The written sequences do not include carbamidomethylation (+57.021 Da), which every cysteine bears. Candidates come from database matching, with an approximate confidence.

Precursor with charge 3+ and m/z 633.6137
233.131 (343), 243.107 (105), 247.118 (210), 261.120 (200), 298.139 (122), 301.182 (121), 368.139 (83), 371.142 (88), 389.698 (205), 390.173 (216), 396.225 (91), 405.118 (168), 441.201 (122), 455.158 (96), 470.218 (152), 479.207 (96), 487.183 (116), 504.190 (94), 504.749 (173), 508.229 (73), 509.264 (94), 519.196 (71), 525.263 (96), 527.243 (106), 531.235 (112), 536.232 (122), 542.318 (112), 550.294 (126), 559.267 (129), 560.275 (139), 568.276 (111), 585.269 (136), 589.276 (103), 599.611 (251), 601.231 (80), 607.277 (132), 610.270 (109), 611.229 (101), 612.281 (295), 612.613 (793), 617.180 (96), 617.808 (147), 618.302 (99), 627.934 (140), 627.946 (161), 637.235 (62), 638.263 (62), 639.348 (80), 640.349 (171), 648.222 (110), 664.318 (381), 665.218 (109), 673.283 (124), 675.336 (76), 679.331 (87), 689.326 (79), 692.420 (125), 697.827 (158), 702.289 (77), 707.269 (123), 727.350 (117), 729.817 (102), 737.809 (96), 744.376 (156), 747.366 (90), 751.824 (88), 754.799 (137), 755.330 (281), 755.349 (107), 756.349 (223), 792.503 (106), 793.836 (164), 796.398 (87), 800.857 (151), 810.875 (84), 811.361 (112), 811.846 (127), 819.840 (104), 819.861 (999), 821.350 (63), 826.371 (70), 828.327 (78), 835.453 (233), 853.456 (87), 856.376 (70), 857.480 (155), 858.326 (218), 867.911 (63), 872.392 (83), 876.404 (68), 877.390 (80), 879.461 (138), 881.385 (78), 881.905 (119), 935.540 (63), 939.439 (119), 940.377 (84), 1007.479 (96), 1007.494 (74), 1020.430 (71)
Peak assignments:
664.32	y5
1007.49	y8 +ETI
568.28	y9^2 +Q
617.81	y10^2 +V
697.83	y11^2 +C
755.35	y12^2 +D
819.86	y13^2 +E
876.40	y14^2 +L
390.17	b3 +M(+15.99)LE
665.22	b5 +DC
819.84	b13^2
559.27	y9-18^2
689.33	y11-17^2
811.36	y13-17^2
441.20	b4-64
487.18	b4-18
601.23	b5-64
233.13	a2
637.24	a5
612.28	precursor-64^3
627.95	precursor-17^3
Putative IDs:
1) M(+15.99)LEDCVQETIHEHNK [0.99]
Chemical formula: C77H123N23O29S2
Monoisotopic mass: 1897.8298 Da
Source protein: Integrator complex subunit 13 (INTS13, Q9NVM9)
Position in protein: 174-188
Protein's organism: Homo sapiens
Precursor neutral mass: 1897.819 Da
Order taken from the database: E8-I10, H11-H13, N14-K15

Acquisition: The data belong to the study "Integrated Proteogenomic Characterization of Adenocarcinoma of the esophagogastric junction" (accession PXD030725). The sample was obtained from Homo sapiens. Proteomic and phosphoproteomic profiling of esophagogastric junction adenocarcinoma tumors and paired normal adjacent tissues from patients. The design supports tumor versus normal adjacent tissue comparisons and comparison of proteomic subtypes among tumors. Sample details: material: esophagogastric junction tissue. Proteolytic enzyme: trypsin. Measured on autoflex.